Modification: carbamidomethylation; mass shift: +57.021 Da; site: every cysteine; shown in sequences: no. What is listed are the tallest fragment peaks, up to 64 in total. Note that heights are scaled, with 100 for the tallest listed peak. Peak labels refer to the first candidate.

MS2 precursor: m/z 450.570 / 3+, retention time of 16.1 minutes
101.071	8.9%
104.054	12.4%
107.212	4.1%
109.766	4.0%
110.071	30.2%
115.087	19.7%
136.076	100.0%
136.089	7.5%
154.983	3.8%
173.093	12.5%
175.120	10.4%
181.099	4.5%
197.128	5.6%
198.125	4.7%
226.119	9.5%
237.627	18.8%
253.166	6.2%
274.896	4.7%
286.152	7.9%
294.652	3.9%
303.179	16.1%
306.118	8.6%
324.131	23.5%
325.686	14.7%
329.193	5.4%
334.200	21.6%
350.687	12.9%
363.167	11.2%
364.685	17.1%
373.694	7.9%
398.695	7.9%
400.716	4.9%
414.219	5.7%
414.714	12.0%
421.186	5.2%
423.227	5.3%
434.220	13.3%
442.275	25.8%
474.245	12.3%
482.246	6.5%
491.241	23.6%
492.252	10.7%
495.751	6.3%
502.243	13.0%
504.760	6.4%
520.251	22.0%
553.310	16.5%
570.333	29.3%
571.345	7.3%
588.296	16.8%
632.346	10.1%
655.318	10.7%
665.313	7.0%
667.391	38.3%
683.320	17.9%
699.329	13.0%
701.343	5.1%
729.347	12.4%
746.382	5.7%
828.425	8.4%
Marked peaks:
* 136.076 = imm Y
* 667.391 = y6
* 110.071 = imm H
* 570.333 = y5
* 442.275 = y4
* 324.131 = b3
* 520.251 = b5
* 334.200 = y6++
* 683.320 = b6
* 553.310 = y5-NH3
* 325.686 = y6-NH3++
* 502.243 = b5-H2O
* 173.093 = y2
* 655.318 = a6
* 226.119 = internal-PQ
* 101.071 = imm Q
* 306.118 = b3-H2O
* 665.313 = b6-H2O
* 197.128 = internal-PV
* 329.193 = y3
* 421.186 = b4
* 198.125 = internal-PQ-CO
Leading candidate: EGHPVYPQLRPG
Est. probability: 99%
Other possibilities: nothing close
Formula: C61H92N18O17
Calculated monoisotopic mass: 1348.6888 Da
Protein match: BAG family molecular chaperone regulator 3 (BAG3, O95817)
Protein positions: 81-92
Measured neutral mass: 1348.688 Da
Stretches of unproven order: E1-H3, P11-G12

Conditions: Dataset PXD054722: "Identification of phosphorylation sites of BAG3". The biological material was derived from Homo sapiens. The sample: strain: HEK293; material: cells; genotype: BAG3-FLAG + empty Myc vector; extract: anti-FLAG immunoprecipitate, BAG3 gel band, trypsin digest. Enzyme: trypsin. MS/MS on Q Exactive, fragmentation by HCD.